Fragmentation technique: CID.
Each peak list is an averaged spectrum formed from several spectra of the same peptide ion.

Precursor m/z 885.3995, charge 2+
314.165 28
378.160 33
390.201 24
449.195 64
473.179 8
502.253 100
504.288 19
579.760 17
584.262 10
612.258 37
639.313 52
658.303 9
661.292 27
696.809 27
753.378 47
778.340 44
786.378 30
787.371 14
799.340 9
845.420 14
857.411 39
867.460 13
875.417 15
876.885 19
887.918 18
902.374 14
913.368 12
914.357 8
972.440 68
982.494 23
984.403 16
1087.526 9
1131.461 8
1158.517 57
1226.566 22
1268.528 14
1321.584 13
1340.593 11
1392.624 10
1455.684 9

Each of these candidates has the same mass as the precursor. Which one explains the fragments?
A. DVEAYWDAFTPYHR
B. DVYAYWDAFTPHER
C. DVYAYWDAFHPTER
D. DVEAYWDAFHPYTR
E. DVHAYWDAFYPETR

C; DVYAYWDAFHPTER. Matched b and y ions per candidate: 1 for A, 17 for B, 19 for C, 1 for D and 3 for E.

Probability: 99%
What each peak is: {"378.160": "b3", "449.195": "b4", "502.253": "y4", "579.760": "y9++", "584.262": "a5", "612.258": "b5", "639.313": "y5", "661.292": "y10++", "696.809": "y11++", "778.340": "y12++", "786.378": "y6", "787.371": "y6 13C", "857.411": "y7", "913.368": "b7", "914.357": "b7 13C", "972.440": "y8", "984.403": "b8", "1131.461": "b9", "1158.517": "y9", "1268.528": "b10", "1321.584": "y10", "1392.624": "y11"}